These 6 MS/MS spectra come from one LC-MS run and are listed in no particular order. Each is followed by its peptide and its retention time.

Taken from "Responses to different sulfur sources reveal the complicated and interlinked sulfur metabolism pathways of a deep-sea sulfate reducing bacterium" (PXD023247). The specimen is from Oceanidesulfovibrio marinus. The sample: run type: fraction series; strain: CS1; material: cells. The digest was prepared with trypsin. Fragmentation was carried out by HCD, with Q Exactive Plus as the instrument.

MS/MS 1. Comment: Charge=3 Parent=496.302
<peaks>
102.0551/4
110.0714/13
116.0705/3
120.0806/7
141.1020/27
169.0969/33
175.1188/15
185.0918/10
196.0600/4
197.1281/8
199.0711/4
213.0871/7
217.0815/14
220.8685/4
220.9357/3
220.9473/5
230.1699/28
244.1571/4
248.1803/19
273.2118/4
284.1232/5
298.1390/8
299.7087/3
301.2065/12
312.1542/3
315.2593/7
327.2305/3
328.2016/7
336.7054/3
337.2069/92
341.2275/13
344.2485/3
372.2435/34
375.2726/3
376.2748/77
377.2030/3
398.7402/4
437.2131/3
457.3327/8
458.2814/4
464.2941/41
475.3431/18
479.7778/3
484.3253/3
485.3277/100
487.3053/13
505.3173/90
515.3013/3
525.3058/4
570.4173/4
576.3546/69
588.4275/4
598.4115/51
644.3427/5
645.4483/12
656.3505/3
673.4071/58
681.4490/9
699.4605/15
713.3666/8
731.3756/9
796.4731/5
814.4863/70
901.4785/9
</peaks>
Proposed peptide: [+229.1629]-AALLTDPAEK[+229.1629]
Match confidence: 0.99
Alternative assignments: none
What each peak is: 376.2748: y(1), 505.3173: y(2), 576.3546: y(3), 673.4071: y(4), 337.2069: y(4)^2, 301.2065: b(1), 372.2435: b(2), 485.3277: b(3), 598.4115: b(4), 699.4605: b(5), 814.4863: b(6), 487.3053: y(2)-18, 244.1571: y(2)-18^2, 328.2016: y(4)-18^2, 681.4490: b(5)-18, 796.4731: b(6)-18, 273.2118: a(1), 344.2485: a(2), 457.3327: a(3), 570.4173: a(4), 141.1020: internal PA-28, 169.0969: internal PA, 185.0918: internal DP-28, 199.0711: internal TD-18, 213.0871: internal DP, 217.0815: internal TD, 284.1232: internal DPA, 298.1390: internal PAE, 102.0551: imm. E, 230.1699: intact tag
RT (min): 34.9

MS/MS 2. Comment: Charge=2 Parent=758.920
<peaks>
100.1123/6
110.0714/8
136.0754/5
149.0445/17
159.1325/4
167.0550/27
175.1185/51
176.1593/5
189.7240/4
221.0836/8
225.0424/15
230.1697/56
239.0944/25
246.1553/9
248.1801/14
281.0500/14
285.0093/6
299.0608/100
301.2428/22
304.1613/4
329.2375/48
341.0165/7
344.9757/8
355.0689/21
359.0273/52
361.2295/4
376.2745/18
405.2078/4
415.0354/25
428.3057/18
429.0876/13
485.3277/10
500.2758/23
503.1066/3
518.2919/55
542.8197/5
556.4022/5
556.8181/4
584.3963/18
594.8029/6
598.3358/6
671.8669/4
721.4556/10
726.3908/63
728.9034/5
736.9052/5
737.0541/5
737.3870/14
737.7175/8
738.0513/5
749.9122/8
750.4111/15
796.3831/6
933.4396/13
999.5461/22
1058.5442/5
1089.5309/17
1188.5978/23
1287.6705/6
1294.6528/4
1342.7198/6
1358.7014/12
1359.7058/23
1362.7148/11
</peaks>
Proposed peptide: [+229.1629]-VVGVHYDITER
Match confidence: 0.99
Alternative assignments: none
What each peak is: 175.1185: y(1), 304.1613: y(2), 405.2078: y(3), 518.2919: y(4), 796.3831: y(6), 933.4396: y(7), 1089.5309: y(9), 1188.5978: y(10), 594.8029: y(10)^2, 329.2375: b(1), 428.3057: b(2), 485.3277: b(3), 584.3963: b(4), 721.4556: b(5), 361.2295: b(5)^2, 999.5461: b(7), 500.2758: b(7)^2, 556.8181: b(8)^2, 1342.7198: b(10), 671.8669: b(10)^2, 598.3358: b(9)-18^2, 301.2428: a(1), 556.4022: a(4), 749.9122: precursor-18^2, 750.4111: precursor-17^2, 110.0714: imm. H, 136.0754: imm. Y, 230.1697: intact tag
RT (min): 27.2

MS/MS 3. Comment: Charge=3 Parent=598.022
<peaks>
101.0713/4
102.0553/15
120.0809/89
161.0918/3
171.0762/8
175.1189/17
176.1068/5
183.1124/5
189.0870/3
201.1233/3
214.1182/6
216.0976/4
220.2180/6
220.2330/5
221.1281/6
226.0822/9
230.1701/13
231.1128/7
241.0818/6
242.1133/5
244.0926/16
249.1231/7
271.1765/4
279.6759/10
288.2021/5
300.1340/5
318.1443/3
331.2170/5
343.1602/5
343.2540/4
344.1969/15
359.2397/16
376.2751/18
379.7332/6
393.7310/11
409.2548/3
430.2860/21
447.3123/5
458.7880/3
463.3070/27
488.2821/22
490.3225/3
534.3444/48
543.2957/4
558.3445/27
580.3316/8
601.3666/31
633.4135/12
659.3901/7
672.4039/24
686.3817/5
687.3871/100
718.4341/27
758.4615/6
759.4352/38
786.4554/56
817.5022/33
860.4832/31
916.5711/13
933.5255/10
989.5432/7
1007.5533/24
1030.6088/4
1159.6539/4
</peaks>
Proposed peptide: [+229.1629]-IFLDVVNEVASK[+229.1629]
Match confidence: 0.90
Alternative assignments: none
What each peak is: 376.2751: y(1), 463.3070: y(2), 534.3444: y(3), 633.4135: y(4), 488.2821: y(7)^2, 343.2540: b(1), 490.3225: b(2), 718.4341: b(4), 817.5022: b(5), 916.5711: b(6), 1030.6088: b(7), 1159.6539: b(8), 343.1602: internal VNE, 102.0553: imm. E, 120.0809: imm. F, 230.1701: intact tag
RT (min): 57.0

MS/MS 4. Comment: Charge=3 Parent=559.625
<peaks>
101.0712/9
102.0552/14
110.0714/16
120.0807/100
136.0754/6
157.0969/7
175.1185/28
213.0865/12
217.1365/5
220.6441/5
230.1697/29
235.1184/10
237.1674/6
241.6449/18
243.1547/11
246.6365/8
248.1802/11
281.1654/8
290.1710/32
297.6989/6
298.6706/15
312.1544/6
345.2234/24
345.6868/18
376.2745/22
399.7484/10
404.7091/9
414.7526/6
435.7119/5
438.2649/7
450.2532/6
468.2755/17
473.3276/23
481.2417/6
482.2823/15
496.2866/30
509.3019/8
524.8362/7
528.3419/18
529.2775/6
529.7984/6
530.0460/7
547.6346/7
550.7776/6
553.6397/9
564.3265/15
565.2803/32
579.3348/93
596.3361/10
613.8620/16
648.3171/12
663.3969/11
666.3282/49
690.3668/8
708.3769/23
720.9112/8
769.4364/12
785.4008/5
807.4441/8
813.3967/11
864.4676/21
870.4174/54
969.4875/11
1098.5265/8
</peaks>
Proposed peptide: [+229.1629]-GYDTFGVEPHGLR
Match confidence: 0.99
Alternative assignments: none
What each peak is: 175.1185: y(1), 345.2234: y(3), 482.2823: y(4), 241.6449: y(4)^2, 579.3348: y(5), 290.1710: y(5)^2, 708.3769: y(6), 807.4441: y(7), 864.4676: y(8), 450.2532: b(2), 565.2803: b(3), 666.3282: b(4), 813.3967: b(5), 870.4174: b(6), 969.4875: b(7), 1098.5265: b(8), 690.3668: y(6)-18, 345.6868: y(6)-18^2, 648.3171: b(4)-18, 785.4008: a(5), 157.0969: internal GV, 235.1184: internal PH, 102.0552: imm. E, 110.0714: imm. H, 120.0807: imm. F, 136.0754: imm. Y, 230.1697: intact tag
RT (min): 29.4

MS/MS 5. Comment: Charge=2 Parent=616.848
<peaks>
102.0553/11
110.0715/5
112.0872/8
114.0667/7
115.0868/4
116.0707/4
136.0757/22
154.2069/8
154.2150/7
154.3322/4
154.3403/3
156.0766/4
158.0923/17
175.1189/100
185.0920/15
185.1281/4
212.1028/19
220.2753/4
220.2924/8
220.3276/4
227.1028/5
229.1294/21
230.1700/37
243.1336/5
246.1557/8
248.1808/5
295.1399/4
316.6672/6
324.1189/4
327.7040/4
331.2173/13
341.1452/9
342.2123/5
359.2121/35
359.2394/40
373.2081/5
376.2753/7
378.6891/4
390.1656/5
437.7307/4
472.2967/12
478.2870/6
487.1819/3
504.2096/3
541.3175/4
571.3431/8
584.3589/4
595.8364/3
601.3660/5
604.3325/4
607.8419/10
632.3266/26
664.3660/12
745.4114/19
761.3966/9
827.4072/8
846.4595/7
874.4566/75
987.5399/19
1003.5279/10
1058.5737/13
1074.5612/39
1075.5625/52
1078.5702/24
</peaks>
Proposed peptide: [+229.1629]-ELC[+57.0215]LEIAR
Match confidence: 0.99
Alternative assignments: none
What each peak is: 175.1189: y(1), 246.1557: y(2), 359.2394: y(3), 601.3660: y(5), 761.3966: y(6), 359.2121: b(1), 472.2967: b(2), 632.3266: b(3), 745.4114: b(4), 874.4566: b(5), 987.5399: b(6), 1058.5737: b(7), 158.0923: y(1)-17, 229.1294: y(2)-17, 342.2123: y(3)-17, 331.2173: a(1), 604.3325: a(3), 846.4595: a(5), 607.8419: precursor-18^2, 185.1281: internal IA, 243.1336: internal LE, 102.0553: imm. E, 112.0872: imm. R-17, 230.1700: intact tag
RT (min): 36.4

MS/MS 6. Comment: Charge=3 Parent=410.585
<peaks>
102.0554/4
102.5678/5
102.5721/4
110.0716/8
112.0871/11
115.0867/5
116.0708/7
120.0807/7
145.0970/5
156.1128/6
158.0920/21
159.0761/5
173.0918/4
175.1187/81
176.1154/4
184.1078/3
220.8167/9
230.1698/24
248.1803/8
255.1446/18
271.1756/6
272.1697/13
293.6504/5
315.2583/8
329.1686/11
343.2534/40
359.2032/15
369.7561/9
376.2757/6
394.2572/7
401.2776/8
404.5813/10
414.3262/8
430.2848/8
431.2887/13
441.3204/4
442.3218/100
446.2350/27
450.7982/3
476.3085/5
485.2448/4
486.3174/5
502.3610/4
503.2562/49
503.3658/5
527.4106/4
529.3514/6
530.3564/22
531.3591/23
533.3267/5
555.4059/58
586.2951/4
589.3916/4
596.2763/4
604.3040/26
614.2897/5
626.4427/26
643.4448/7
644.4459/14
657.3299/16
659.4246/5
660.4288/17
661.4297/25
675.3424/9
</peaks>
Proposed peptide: [+229.1629]-LVIATGSSPR
Match confidence: 0.99
Alternative assignments: none
What each peak is: 175.1187: y(1), 272.1697: y(2), 359.2032: y(3), 446.2350: y(4), 503.2562: y(5), 604.3040: y(6), 675.3424: y(7), 343.2534: b(1), 442.3218: b(2), 555.4059: b(3), 626.4427: b(4), 158.0920: y(1)-17, 255.1446: y(2)-17, 485.2448: y(5)-18, 586.2951: y(6)-18, 293.6504: y(6)-18^2, 657.3299: y(7)-18, 329.1686: y(7)-18^2, 315.2583: a(1), 414.3262: a(2), 527.4106: a(3), 404.5813: precursor-18^3, 145.0970: internal AT-28, 159.0761: internal TG, 173.0918: internal AT, 112.0871: imm. R-17, 230.1698: intact tag
RT (min): 29.7